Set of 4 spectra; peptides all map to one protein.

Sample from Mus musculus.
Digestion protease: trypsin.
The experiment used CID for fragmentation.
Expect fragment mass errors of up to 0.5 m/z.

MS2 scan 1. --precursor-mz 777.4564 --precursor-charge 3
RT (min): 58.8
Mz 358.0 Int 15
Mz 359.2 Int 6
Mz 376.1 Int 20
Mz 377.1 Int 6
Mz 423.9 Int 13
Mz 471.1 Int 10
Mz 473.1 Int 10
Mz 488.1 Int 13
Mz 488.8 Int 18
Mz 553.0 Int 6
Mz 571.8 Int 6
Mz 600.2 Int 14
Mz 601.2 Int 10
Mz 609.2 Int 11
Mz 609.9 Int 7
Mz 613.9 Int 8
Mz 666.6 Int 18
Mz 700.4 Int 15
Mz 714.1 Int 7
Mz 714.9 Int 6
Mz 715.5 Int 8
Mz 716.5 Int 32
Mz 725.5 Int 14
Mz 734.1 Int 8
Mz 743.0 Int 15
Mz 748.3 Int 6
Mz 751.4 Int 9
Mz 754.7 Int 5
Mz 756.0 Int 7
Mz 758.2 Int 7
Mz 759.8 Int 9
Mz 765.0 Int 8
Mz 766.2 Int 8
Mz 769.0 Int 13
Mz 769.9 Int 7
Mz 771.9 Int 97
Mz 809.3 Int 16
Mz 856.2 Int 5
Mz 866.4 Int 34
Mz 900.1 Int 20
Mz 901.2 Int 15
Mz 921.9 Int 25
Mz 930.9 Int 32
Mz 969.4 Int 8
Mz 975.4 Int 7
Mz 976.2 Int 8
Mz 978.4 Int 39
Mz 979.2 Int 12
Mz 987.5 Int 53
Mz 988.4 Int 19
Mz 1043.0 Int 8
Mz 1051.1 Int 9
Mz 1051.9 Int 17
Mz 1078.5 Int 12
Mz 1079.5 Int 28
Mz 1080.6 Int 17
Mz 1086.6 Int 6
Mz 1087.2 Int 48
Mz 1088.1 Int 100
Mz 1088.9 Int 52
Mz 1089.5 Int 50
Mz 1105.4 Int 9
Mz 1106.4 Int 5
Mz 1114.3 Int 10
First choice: (tmt)-QLENGEVNIEELK(tmt)K(tmt)
Assignment confidence: 0.99
Runners-up: none close
Marked peaks:
m/z 987.5: y13++
m/z 866.4: y11++
m/z 930.9: y12++
m/z 900.1: b6+
m/z 376.1: y1+
m/z 666.6: y7++
m/z 809.3: y10++
m/z 358.0: b1+
m/z 743.0: b11++
m/z 600.2: b3+
m/z 423.9: y3++
m/z 471.1: b2+
m/z 613.9: b9++
m/z 714.1: b4+
m/z 975.4: y4+
m/z 1086.6: y5-H2O+
m/z 377.1: y1+ isotope

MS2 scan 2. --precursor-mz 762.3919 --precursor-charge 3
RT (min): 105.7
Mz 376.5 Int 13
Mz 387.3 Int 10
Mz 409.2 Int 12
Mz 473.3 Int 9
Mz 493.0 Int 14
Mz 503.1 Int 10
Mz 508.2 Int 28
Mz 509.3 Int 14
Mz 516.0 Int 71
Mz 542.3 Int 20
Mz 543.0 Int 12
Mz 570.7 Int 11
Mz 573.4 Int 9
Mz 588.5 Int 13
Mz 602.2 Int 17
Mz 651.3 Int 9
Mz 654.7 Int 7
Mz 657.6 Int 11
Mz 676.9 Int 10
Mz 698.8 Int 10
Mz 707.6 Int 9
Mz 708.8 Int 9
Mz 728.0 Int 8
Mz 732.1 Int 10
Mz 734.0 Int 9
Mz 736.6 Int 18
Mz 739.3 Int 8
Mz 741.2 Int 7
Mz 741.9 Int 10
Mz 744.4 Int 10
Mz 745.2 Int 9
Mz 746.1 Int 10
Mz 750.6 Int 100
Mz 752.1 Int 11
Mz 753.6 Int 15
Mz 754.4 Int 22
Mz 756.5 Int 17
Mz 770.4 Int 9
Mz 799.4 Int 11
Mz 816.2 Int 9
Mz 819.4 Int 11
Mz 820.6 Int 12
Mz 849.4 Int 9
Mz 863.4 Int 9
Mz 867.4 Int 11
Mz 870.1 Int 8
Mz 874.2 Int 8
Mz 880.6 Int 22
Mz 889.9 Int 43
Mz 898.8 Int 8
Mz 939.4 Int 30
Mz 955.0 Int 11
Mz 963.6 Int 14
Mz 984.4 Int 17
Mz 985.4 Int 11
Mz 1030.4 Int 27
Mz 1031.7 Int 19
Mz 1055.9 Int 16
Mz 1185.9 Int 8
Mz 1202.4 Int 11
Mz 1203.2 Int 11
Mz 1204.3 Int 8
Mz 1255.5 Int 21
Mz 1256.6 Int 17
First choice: (tmt)-QPSLDVDVGDPNPDVVSFR
Assignment confidence: 0.99
Runners-up: none close
Marked peaks:
m/z 516.0: y9++
m/z 889.9: b15++
m/z 939.4: b16++
m/z 508.2: y4+
m/z 1030.4: y9+
m/z 1255.5: b10+
m/z 542.3: b3+
m/z 602.2: y11++
m/z 984.4: b7+
m/z 756.5: parent-H2O+++
m/z 1256.6: b10+ isotope
m/z 1055.9: b18++
m/z 409.2: y3+
m/z 819.4: y7+
m/z 570.7: b9++
m/z 985.4: b7+ isotope
m/z 1202.4: y11+
m/z 676.9: b11++
m/z 770.4: b5+
m/z 651.3: y12++
m/z 708.8: y13++
m/z 573.4: y10++
m/z 734.0: b12++

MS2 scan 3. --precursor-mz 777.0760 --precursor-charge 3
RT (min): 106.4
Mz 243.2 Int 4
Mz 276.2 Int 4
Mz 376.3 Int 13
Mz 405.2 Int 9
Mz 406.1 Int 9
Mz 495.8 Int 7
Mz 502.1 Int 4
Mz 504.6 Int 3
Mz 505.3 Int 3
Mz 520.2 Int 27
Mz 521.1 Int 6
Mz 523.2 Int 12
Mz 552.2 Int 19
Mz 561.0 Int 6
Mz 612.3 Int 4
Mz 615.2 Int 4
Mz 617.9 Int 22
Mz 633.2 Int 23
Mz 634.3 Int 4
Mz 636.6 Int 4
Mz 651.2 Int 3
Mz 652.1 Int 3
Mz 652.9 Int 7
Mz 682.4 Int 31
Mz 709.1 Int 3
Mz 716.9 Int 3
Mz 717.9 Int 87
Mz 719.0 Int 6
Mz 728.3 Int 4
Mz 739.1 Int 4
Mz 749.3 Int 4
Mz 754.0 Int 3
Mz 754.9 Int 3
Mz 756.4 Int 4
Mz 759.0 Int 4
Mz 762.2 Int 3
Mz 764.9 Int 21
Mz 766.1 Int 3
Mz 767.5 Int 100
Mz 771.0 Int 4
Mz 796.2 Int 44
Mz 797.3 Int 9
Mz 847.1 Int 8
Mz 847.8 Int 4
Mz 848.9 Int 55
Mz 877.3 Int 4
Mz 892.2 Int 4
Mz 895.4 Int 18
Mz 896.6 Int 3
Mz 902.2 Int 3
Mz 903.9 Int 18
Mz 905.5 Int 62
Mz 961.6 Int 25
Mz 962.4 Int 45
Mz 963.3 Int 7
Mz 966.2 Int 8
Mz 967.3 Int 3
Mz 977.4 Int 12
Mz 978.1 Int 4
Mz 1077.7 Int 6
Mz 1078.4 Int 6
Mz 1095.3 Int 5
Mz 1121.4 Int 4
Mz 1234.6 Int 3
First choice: (tmt)-NLEYTASLLEAVYIDETR
Assignment confidence: 0.99
Runners-up: none close
Marked peaks:
m/z 767.5: b12++
m/z 717.9: b11++
m/z 905.5: b14++
m/z 848.9: b13++
m/z 796.2: y6+
m/z 682.4: b10++
m/z 520.2: y4+
m/z 633.2: y5+
m/z 617.9: b9++
m/z 895.4: y7+
m/z 405.2: y3+
m/z 797.3: y6+ isotope
m/z 521.1: y4+ isotope
m/z 749.3: b4+
m/z 615.2: y5-H2O+
m/z 502.1: y4-H2O+
m/z 634.3: y5+ isotope
m/z 276.2: y2+
m/z 1234.6: b9+

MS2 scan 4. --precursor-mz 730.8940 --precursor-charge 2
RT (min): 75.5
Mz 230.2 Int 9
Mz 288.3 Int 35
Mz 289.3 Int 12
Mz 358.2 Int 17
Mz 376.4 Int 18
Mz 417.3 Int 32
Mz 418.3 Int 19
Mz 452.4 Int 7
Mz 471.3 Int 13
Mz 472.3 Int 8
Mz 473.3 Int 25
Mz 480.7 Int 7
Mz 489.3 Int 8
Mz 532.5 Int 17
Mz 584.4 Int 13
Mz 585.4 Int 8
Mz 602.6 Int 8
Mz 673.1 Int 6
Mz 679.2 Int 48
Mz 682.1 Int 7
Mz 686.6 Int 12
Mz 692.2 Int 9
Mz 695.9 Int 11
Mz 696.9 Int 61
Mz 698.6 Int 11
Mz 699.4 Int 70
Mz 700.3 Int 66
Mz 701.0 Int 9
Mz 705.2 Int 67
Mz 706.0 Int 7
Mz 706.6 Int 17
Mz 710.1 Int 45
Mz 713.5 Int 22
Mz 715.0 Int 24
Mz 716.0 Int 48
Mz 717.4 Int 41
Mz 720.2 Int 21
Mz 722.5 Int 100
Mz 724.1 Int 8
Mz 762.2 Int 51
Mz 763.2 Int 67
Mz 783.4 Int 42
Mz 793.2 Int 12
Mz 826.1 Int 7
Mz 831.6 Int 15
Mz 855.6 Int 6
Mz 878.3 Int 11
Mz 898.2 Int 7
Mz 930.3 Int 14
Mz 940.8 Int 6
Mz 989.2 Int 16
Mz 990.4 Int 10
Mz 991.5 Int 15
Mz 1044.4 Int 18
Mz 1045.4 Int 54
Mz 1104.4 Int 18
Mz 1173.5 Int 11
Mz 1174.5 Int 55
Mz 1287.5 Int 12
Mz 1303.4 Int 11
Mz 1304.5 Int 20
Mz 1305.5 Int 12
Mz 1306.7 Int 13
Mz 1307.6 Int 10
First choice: (tmt)-QILDTEDELR
Assignment confidence: 0.99
Runners-up: none close
Marked peaks:
m/z 699.4: b4+
m/z 762.2: y6+
m/z 783.4: b5-NH3+
m/z 288.3: y2+
m/z 417.3: y3+
m/z 1044.4: b7+
m/z 358.2: b1+
m/z 584.4: b3+
m/z 471.3: b2+
m/z 1173.5: b8+

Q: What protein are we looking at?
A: Dual specificity calcium/calmodulin-dependent 3',5'-cyclic nucleotide phosphodiesterase 1B (Pde1b, Q01065).

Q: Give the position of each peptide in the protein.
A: QLENGEVNIEELKK (44-57), NLEYTASLLEAVYIDETR (58-75), QILDTEDELR (76-85), QPSLDVDVGDPNPDVVSFR (463-481).

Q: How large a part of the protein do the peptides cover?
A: covered=61; length=535 residues; coverage=11%